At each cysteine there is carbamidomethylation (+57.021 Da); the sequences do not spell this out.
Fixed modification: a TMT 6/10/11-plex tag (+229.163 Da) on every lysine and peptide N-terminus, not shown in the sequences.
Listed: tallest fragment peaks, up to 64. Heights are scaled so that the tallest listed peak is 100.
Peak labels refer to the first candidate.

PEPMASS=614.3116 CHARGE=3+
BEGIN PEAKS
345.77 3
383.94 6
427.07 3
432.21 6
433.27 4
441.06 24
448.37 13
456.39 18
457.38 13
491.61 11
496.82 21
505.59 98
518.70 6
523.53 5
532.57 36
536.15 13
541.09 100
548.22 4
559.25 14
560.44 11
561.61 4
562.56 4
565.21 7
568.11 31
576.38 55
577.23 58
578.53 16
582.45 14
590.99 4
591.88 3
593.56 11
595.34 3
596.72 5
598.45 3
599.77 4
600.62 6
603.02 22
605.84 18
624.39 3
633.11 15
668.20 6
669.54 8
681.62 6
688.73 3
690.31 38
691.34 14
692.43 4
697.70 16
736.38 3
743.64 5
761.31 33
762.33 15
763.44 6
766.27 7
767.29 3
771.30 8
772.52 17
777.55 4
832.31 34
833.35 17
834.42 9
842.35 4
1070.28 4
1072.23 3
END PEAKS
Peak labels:
541.09 → b8++
505.59 → b7++
577.23 → y4+
576.38 → b9++
690.31 → y5+
832.31 → y7+
761.31 → y6+
833.35 → y7+ isotope
697.70 → b11++
762.33 → y6+ isotope
633.11 → b10++
691.34 → y5+ isotope
559.25 → y4-H2O+
766.27 → b5+
777.55 → b12++
767.29 → b5+ isotope
First choice: HLDGNNEAALECLR - 0.99
Formula: C73[13C]4H126N23[15N]O26S | Error: +1.6 ppm | Cleavages seen: 7 of 13 | Source protein: Interferon-induced protein with tetratricopeptide repeats 3 (IFIT3, O14879) | Location: 62-75

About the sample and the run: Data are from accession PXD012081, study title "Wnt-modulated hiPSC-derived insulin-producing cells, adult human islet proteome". Derived from Homo sapiens. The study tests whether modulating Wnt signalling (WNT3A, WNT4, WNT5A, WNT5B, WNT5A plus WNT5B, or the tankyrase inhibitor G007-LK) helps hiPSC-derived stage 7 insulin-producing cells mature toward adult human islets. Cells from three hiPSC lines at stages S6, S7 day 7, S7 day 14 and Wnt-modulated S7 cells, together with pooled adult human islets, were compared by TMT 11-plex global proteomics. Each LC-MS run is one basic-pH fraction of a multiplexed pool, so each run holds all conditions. Experimental condition: run type: fraction series; material: hiPSC-derived pancreatic endocrine cells and adult pancreatic islets (mixed in TMT pool); extract: basic pH reversed-phase peptide fraction. Protein digestion was performed with trypsin. Note that the data were acquired on Orbitrap Fusion with CID fragmentation. Expect fragment mass errors of up to 0.5 m/z.